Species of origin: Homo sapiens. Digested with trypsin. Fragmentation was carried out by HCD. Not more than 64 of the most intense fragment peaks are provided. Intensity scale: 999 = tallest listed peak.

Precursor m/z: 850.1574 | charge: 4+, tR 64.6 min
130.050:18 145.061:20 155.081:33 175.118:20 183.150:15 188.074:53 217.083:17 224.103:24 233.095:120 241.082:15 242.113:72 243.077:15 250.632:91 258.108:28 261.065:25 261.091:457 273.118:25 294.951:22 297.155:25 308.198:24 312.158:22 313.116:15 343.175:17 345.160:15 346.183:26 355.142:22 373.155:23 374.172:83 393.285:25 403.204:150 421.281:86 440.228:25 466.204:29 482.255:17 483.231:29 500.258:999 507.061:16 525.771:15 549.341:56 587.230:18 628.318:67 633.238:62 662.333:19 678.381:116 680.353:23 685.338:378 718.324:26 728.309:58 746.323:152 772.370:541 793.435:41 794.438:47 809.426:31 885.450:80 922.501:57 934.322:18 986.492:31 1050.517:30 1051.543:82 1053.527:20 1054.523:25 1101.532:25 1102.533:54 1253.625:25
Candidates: {"MEIPGSMPPLIQEMLENSEGLDTLSGQPGGGGR": "90%"}
Theoretical neutral mass: 3396.6000 Da
Error: +0.2 ppm
Share of listed intensity explained: 82%
Backbone bonds with an ion: 14 of 32
Protein match: Retinoic acid receptor alpha (RARA, P10276)
Taxon: Homo sapiens
Explained peaks: y(1) = 175.118; y(4) = 346.183; y(5) = 403.204; y(6) = 500.258; y(6)^2 = 250.632; y(7) = 628.318; y(8) = 685.338; y(8)^2 = 343.175; y(9) = 772.370; y(10) = 885.450; y(11) = 986.492; y(12) = 1101.532; b(2) = 261.091; b(3) = 374.172; b(7) = 746.323; b(10) = 1053.527; y(6)-17 = 483.231; y(14)-18 = 1253.625; b(2)-18 = 243.077; b(7)-18 = 728.309; a(2) = 233.095; a(7) = 718.324; int GS = 145.061; int PG = 155.081; int SE = 217.083; int PGS-18 = 224.103; int PGS = 242.113; int QE = 258.108; int SGQ = 273.118; int PPL = 308.198; int PGSM = 373.155; int PPLI = 421.281; int PPLIQ = 549.341; int PPLIQE = 678.381; b(10) M+1 = 1054.523